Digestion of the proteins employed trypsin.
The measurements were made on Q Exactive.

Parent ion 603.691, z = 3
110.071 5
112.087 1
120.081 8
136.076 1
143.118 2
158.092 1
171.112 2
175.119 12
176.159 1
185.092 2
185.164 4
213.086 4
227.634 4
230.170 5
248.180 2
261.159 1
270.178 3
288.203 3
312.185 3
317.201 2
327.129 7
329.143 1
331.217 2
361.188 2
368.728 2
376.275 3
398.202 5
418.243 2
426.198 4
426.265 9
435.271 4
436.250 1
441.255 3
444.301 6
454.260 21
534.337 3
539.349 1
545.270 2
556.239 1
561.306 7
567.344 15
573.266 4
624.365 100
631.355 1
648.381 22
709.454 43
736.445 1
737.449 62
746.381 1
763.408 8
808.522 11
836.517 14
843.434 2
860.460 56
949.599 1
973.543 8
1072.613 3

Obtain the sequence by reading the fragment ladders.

Taking the precursor at m/z 603.691 with its charge of 3+, we get a neutral mass of 1808.051 Da.

The y-ion series, read from the C-terminus, with a start of 19.018 (water plus a proton):
y1 175.119: +156.101 = R
y2 288.203: +113.084 = L/I
y3 435.271: +147.068 = F
y4 534.337: +99.066 = V
y5 648.381: +114.044 = N
y6 763.408: +115.027 = D
y7 860.460: +97.052 = P
y8 973.543: +113.083 = L/I
y9 1072.613: +99.070 = V
MH+ - last y ion: 736.45 = residues not identified by this step

b series from the N-terminal end, starting value H+ (1.007):
b1 317.201: +316.194 = S with the terminal +229.16
b2 454.260: +137.059 = H
b3 567.344: +113.084 = L/I
b4 624.365: +57.021 = G
b5 737.449: +113.084 = L/I
b6 836.517: +99.068 = V
b7 949.599: +113.082 = L/I

Answer: the peptide is (+229.16)-SHLGLVIPDNVFIR, with calculated mass 1808.051 Da. The ladders do not distinguish L from I.

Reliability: very strong
Ions assigned: 110.071 -> Imm-H; 112.087 -> Imm-R-NH3; 120.081 -> Imm-F; 143.118 -> int LG-CO; 158.092 -> y1-NH3; 171.112 -> int LG; 175.119 -> y1; 185.092 -> int PD-CO; 213.086 -> int PD; 227.634 -> b2++; 230.170 -> cleaved tag; 261.159 -> int FI; 270.178 -> int GLV; 288.203 -> y2; 317.201 -> b1; 327.129 -> int PDN; 329.143 -> int DNV; 361.188 -> int NVF; 418.243 -> y3-NH3; 426.198 -> int PDNV; 426.265 -> a2; 435.271 -> y3; 436.250 -> b2-H2O; 454.260 -> b2; 534.337 -> y4; 539.349 -> a3; 567.344 -> b3; 573.266 -> int PDNVF; 624.365 -> b4; 631.355 -> y5-NH3; 648.381 -> y5; 709.454 -> a5; 737.449 -> b5; 746.381 -> y6-NH3; 763.408 -> y6; 808.522 -> a6; 836.517 -> b6; 843.434 -> y7-NH3; 860.460 -> y7; 949.599 -> b7; 973.543 -> y8; 1072.613 -> y9